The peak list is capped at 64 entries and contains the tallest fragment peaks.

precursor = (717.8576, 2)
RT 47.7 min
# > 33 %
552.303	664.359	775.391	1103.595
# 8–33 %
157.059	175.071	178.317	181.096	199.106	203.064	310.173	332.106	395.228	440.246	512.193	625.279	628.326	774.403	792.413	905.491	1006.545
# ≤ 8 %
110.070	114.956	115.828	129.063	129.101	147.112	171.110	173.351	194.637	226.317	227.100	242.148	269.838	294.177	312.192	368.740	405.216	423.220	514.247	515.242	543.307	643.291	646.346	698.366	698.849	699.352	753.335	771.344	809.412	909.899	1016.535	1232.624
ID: SDEPTIQPGSIYK [very strong]
Modified residues: none | Monoisotopic mass: 1433.7038 Da | Explained intensity: 78% | Bond coverage: 8 of 12 | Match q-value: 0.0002 | Observed mass: 1433.701 Da
Ions assigned:
y1-H2O: 129.101
y1: 147.112
int(PT-CO): 171.110
a2: 175.071
int(PT-H2O): 181.096
int(PT): 199.106
b2: 203.064
int(EP): 227.100
int(IQ): 242.148
y2: 310.173
b3: 332.106
int(PTIQ): 440.246
b5-H2O: 512.193
y10 2+: 552.303
b6-H2O: 625.279
b6: 643.291
y6-H2O: 646.346
y6: 664.359
b7-H2O: 753.335
b7: 771.344
y7-H2O: 774.403
y7-NH3: 775.391
y7: 792.413
y8: 905.491
y9: 1006.545
y10: 1103.595

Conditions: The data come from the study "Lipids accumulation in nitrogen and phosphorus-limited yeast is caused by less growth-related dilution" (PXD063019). Species listed for the study: Yarrowia lipolytica and Rhodotorula toruloides. The proteins were cleaved with trypsin. Fragmented using HCD.